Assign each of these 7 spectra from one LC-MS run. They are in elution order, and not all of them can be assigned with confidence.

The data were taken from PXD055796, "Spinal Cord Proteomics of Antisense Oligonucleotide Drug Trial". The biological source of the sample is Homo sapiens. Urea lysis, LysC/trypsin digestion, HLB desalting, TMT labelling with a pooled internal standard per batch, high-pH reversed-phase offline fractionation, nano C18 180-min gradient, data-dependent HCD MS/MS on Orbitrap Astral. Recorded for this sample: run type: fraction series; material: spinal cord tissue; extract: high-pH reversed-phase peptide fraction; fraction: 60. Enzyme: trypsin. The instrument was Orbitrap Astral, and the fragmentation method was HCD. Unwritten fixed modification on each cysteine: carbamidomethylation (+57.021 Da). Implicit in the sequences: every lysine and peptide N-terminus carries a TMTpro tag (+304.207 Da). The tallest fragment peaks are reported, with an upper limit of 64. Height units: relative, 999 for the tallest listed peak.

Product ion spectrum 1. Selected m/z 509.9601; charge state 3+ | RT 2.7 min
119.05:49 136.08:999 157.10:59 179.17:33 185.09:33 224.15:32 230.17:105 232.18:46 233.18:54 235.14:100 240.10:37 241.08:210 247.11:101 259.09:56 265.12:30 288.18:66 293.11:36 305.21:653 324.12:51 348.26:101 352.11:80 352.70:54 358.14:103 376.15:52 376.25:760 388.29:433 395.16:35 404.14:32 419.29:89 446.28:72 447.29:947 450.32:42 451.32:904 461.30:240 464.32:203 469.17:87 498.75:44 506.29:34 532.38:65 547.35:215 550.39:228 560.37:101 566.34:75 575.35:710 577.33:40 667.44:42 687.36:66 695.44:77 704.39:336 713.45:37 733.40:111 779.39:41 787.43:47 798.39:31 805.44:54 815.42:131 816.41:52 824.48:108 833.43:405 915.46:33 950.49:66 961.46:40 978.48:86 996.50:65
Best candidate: no peptide assigned

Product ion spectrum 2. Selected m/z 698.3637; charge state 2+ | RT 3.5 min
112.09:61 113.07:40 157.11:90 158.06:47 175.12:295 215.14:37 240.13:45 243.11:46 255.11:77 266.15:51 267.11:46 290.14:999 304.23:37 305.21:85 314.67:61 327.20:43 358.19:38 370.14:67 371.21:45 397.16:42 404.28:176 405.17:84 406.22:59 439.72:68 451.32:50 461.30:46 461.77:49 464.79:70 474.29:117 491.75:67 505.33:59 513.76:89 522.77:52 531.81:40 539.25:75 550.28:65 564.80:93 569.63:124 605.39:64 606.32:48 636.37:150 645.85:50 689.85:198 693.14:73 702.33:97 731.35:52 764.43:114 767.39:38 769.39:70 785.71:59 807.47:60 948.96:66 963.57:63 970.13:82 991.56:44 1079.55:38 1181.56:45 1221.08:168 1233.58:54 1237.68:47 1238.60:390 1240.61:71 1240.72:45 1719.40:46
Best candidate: VTMQNLN[+0.9840]DR (confidence 99%)
Molecular formula: C51[13C]7H99N15[15N]2O20S | Precursor mass error: -1.4 ppm
Fragment matches:
112.09 61 immonium R-17
113.07 40 unassigned
157.11 90 y1-18
158.06 47 unassigned
175.12 295 y1
215.14 37 unassigned
240.13 45 unassigned
243.11 46 unassigned
255.11 77 unassigned
266.15 51 unassigned
267.11 46 unassigned
290.14 999 y2
304.23 37 unassigned
305.21 85 intact tag
314.67 61 unassigned
327.20 43 unassigned
358.19 38 unassigned
370.14 67 unassigned
371.21 45 unassigned
397.16 42 unassigned
404.28 176 b1
405.17 84 y3
406.22 59 unassigned
439.72 68 unassigned
451.32 50 unassigned
461.30 46 unassigned
461.77 49 unassigned
464.79 70 unassigned
474.29 117 unassigned
491.75 67 unassigned
505.33 59 b2
513.76 89 unassigned
522.77 52 unassigned
531.81 40 unassigned
539.25 75 unassigned
550.28 65 unassigned
564.80 93 unassigned
569.63 124 unassigned
605.39 64 unassigned
606.32 48 unassigned
636.37 150 b3
645.85 50 unassigned
689.85 198 prec-17^2
693.14 73 unassigned
702.33 97 unassigned
731.35 52 unassigned
764.43 114 b4
767.39 38 unassigned
769.39 70 unassigned
785.71 59 unassigned
807.47 60 unassigned
948.96 66 unassigned
963.57 63 unassigned
970.13 82 unassigned
991.56 44 b6
1079.55 38 unassigned
1181.56 45 unassigned
1221.08 168 unassigned
1233.58 54 unassigned
1237.68 47 unassigned
1238.60 390 unassigned
1240.61 71 unassigned
1240.72 45 unassigned
1719.40 46 unassigned

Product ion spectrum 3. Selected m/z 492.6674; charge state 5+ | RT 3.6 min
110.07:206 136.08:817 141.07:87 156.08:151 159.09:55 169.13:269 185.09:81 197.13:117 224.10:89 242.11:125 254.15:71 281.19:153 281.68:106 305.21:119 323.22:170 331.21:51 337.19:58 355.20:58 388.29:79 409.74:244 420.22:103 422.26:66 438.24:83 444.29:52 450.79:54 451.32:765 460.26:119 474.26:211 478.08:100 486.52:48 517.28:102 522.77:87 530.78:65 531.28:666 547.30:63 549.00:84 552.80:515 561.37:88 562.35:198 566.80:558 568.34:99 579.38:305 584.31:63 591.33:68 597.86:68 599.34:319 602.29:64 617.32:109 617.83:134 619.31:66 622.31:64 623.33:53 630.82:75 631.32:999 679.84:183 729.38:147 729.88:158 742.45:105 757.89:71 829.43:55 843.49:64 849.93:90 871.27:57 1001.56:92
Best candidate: LREDENAEPVGTTYQK picked at isotope +1 (confidence 99%)
Molecular formula: C94[13C]14H174N24[15N]4O36
Fragment matches:
110.07 206 unassigned
136.08 817 immonium Y
141.07 87 unassigned
156.08 151 unassigned
159.09 55 unassigned
169.13 269 int PV-28
185.09 81 unassigned
197.13 117 int PV
224.10 89 unassigned
242.11 125 unassigned
254.15 71 int PVG
281.19 153 unassigned
281.68 106 y2-17^2
305.21 119 intact tag
323.22 170 unassigned
331.21 51 unassigned
337.19 58 unassigned
355.20 58 int PVGT
388.29 79 unassigned
409.74 244 b4^2
420.22 103 unassigned
422.26 66 unassigned
438.24 83 unassigned
444.29 52 unassigned
450.79 54 unassigned
451.32 765 y1
460.26 119 unassigned
474.26 211 b5^2
478.08 100 unassigned
486.52 48 unassigned
517.28 102 unassigned
522.77 87 b6-17^2
530.78 65 unassigned
531.28 666 b6^2
547.30 63 unassigned
549.00 84 unassigned
552.80 515 unassigned
561.37 88 y2-18
562.35 198 y2-17
566.80 558 b7^2
568.34 99 unassigned
579.38 305 y2
584.31 63 unassigned
591.33 68 unassigned
597.86 68 unassigned
599.34 319 y8^2
602.29 64 unassigned
617.32 109 unassigned
617.83 134 unassigned
619.31 66 int PVGTTY
622.31 64 b8-18^2
623.33 53 unassigned
630.82 75 unassigned
631.32 999 b8^2
679.84 183 b9^2
729.38 147 b10^2
729.88 158 b10^2+i
742.45 105 y3
757.89 71 b11^2
829.43 55 unassigned
843.49 64 y4
849.93 90 b13-18^2
871.27 57 unassigned
1001.56 92 y6

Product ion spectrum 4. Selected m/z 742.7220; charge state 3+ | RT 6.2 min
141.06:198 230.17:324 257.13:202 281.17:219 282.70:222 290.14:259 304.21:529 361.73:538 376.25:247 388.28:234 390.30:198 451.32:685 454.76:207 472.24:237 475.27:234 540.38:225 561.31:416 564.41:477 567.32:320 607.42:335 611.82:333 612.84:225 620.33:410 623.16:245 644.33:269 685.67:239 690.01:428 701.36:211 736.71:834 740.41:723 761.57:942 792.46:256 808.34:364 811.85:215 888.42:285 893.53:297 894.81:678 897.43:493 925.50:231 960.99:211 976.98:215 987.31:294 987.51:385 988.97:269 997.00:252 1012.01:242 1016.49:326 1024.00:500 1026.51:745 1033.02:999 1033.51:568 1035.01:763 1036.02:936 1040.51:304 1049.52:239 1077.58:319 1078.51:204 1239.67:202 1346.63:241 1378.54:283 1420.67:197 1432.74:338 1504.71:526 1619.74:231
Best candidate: none found

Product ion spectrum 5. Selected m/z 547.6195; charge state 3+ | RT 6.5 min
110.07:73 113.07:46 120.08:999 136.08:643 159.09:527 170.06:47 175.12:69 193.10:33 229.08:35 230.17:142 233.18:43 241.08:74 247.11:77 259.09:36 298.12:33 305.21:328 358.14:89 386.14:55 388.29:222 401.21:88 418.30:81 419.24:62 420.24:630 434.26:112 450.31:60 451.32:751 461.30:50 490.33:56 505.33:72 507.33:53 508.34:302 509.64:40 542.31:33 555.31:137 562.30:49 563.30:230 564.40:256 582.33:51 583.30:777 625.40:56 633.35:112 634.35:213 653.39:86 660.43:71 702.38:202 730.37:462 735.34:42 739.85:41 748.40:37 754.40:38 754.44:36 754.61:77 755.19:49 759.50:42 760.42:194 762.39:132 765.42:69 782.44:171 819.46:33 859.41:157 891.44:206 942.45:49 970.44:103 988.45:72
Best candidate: not identified

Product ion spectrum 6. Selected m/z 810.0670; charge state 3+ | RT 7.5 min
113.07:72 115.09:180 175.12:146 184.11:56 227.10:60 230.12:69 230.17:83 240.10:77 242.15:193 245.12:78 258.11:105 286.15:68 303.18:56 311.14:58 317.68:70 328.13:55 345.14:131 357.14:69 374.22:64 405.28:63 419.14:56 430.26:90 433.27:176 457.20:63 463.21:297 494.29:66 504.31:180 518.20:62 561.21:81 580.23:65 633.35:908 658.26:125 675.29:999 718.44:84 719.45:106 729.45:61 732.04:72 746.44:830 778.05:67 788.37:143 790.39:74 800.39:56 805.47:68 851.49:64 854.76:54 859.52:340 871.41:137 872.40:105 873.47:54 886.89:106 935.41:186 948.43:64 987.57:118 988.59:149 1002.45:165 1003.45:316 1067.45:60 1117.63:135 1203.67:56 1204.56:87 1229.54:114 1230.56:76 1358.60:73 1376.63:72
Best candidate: QAEILQESRMM[+15.9949]IPDCQR picked at isotope +3 (confidence 45%) or QAEILQESRM[+15.9949]MIPDCQR picked at isotope +3 (confidence 30%) or QAEILQ[+0.9840]ESRMM[+15.9949]IPDCQR picked at isotope +2 (confidence 15%)
Fragment matches, taking the likeliest candidate:
113.07 72 unassigned
115.09 180 unassigned
175.12 146 y1
184.11 56 unassigned
227.10 60 unassigned
230.12 69 int QE-28
230.17 83 unassigned
240.10 77 int QE-18
242.15 193 int LQ
245.12 78 unassigned
258.11 105 int QE
286.15 68 y2-17
303.18 56 y2
311.14 58 unassigned
317.68 70 unassigned
328.13 55 unassigned
345.14 131 int QES
357.14 69 unassigned
374.22 64 unassigned
405.28 63 a1
419.14 56 unassigned
430.26 90 unassigned
433.27 176 b1
457.20 63 unassigned
463.21 297 y3
494.29 66 unassigned
504.31 180 b2
518.20 62 unassigned
561.21 81 y4-17
580.23 65 unassigned
633.35 908 b3
658.26 125 y5-17
675.29 999 y5
718.44 84 a4
719.45 106 unassigned
729.45 61 unassigned
732.04 72 unassigned
746.44 830 b4
778.05 67 unassigned
788.37 143 y6
790.39 74 unassigned
800.39 56 unassigned
805.47 68 unassigned
851.49 64 unassigned
854.76 54 unassigned
859.52 340 b5
871.41 137 y7-64
872.40 105 unassigned
873.47 54 unassigned
886.89 106 unassigned
935.41 186 y7
948.43 64 unassigned
987.57 118 b6
988.59 149 unassigned
1002.45 165 y8-64
1003.45 316 y8-64+i
1067.45 60 unassigned
1117.63 135 unassigned
1203.67 56 b8
1204.56 87 unassigned
1229.54 114 unassigned
1230.56 76 unassigned
1358.60 73 unassigned
1376.63 72 unassigned

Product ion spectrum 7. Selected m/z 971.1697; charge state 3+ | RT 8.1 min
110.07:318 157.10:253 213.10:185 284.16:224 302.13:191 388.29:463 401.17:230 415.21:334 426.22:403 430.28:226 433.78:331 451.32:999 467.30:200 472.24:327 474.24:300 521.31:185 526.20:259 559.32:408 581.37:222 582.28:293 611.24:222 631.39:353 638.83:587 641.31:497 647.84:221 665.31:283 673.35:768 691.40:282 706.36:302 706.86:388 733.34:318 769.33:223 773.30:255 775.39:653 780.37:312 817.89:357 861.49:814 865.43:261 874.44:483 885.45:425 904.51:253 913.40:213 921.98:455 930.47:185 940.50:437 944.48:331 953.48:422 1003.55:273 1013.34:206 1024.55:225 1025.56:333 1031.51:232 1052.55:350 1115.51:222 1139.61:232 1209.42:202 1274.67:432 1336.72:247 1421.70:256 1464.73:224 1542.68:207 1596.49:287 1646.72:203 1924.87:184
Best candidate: SLGEVAYHDYHGILVDEEEK (confidence 80%)
Fragment matches:
110.07 318 immonium H
157.10 253 unassigned
213.10 185 unassigned
284.16 224 unassigned
302.13 191 unassigned
388.29 463 unassigned
401.17 230 unassigned
415.21 334 unassigned
426.22 403 unassigned
430.28 226 unassigned
433.78 331 unassigned
451.32 999 y1
467.30 200 unassigned
472.24 327 unassigned
474.24 300 unassigned
521.31 185 unassigned
526.20 259 unassigned
559.32 408 unassigned
581.37 222 unassigned
582.28 293 unassigned
611.24 222 unassigned
631.39 353 unassigned
638.83 587 b9^2
641.31 497 unassigned
647.84 221 unassigned
665.31 283 unassigned
673.35 768 unassigned
691.40 282 b4
706.36 302 unassigned
706.86 388 unassigned
733.34 318 unassigned
769.33 223 unassigned
773.30 255 unassigned
775.39 653 unassigned
780.37 312 unassigned
817.89 357 unassigned
861.49 814 b6
865.43 261 unassigned
874.44 483 unassigned
885.45 425 unassigned
904.51 253 unassigned
913.40 213 unassigned
921.98 455 unassigned
930.47 185 b14^2
940.50 437 unassigned
944.48 331 y13^2
953.48 422 y5
1003.55 273 unassigned
1013.34 206 unassigned
1024.55 225 b7
1025.56 333 unassigned
1031.51 232 unassigned
1052.55 350 y6
1115.51 222 unassigned
1139.61 232 unassigned
1209.42 202 unassigned
1274.67 432 unassigned
1336.72 247 unassigned
1421.70 256 b10-18
1464.73 224 unassigned
1542.68 207 unassigned
1596.49 287 unassigned
1646.72 203 unassigned
1924.87 184 unassigned